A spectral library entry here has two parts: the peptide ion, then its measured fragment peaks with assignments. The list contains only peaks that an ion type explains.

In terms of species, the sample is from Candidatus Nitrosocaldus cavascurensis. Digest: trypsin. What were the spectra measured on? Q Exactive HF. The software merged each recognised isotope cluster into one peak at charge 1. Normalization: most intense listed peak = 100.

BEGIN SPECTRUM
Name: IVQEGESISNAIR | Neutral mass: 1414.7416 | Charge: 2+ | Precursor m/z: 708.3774
1203.596: 40 <y11>; 1185.585: 61 <y11-H2O>; 1075.539: 68 <y10>;
946.494: 83 <y9>; 889.474: 8 <y8>; 760.430: 47 <y7>;
673.397: 21 <y6>; 656.321: 4 <b6>; 560.315: 40 <y5>;
473.282: 9 <y4>; 386.202: 15 <int. ISNA>; 341.217: 15 <b3>;
258.108: 17 <int. QE>; 240.097: 4 <int. QE-H2O>; 230.113: 5 <int. QE-CO>;
228.134: 13 <int. VQ>; 213.160: 20 <b2>; 201.124: 4 <int. SI>;
187.071: 9 <int. EG>; 185.165: 51 <a2>; 175.119: 100 <y1>;
173.129: 6 <int. SI-CO>; 158.092: 11 <y1-NH3>; 112.087: 5 <immonium R-NH3>;
101.071: 26 <immonium Q>
END SPECTRUM
Estimated probability: 99%

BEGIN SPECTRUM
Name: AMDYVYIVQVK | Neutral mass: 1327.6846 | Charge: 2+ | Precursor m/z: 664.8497
1126.616: 39 <y9>; 1011.583: 24 <y8>; 848.524: 45 <y7>;
749.455: 100 <y6>; 586.391: 30 <y5>; 580.247: 5 <b5>;
552.249: 7 <a5>; 541.230: 12 <int. DYVY>; 504.282: 10 <int. YIVQ>;
481.176: 7 <b4>; 473.309: 33 <y4>; 453.180: 22 <a4>;
426.202: 4 <int. YVY>; 410.138: 7 <int. MDY>; 378.166: 25 <int. DYV>;
376.223: 13 <int. VYI>; 374.240: 26 <y3>; 357.214: 14 <y3-NH3>;
356.230: 15 <y3-H2O>; 341.218: 11 <int. IVQ>; 318.112: 79 <b3>;
279.097: 18 <int. DY>; 277.155: 15 <int. YI>; 263.138: 16 <int. YV>;
251.103: 22 <int. DY-CO>; 249.160: 4 <int. YI-CO>; 247.075: 15 <int. MD>;
246.181: 11 <y2>; 235.144: 8 <int. YV-CO>; 228.134: 15 <int. VQ>;
203.085: 38 <b2>; 175.090: 85 <a2>; 147.113: 11 <y1>;
136.076: 20 <immonium Y>; 130.086: 4 <y1-NH3>; 129.102: 9 <y1-H2O>;
104.053: 7 <immonium M>
END SPECTRUM
Estimated probability: 99%

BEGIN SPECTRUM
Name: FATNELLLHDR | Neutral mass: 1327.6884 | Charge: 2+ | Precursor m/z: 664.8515
1181.624: 31 <y10>; 1163.611: 10 <y10-H2O>; 1110.589: 100 <y9>;
1093.566: 23 <y9-NH3>; 1009.542: 68 <y8>; 992.513: 8 <y8-NH3>;
895.499: 48 <y7>; 877.486: 17 <y7-H2O>; 766.456: 89 <y6>;
676.331: 4 <b6>; 659.303: 6 <b6-NH3>; 655.846: 6 <p-H2O++>;
653.372: 92 <y5>; 563.246: 12 <b5>; 546.793: 6 <y9-H2O++>;
546.217: 7 <b5-NH3>; 540.288: 94 <y4>; 458.224: 7 <int. TNEL>;
427.204: 63 <y3>; 417.176: 5 <b4-NH3>; 410.178: 8 <y3-NH3>;
357.177: 8 <int. NEL>; 345.140: 20 <int. TNE>; 320.160: 11 <b3>;
302.150: 5 <b3-H2O>; 290.145: 23 <y2>; 244.093: 10 <int. NE>;
219.113: 57 <b2>; 216.098: 23 <int. TN>; 198.087: 6 <int. TN-H2O>;
191.118: 58 <a2>; 175.119: 55 <y1>; 173.092: 5 <int. AT>;
158.092: 4 <y1-NH3>; 120.081: 83 <immonium F>
END SPECTRUM
Estimated probability: 99%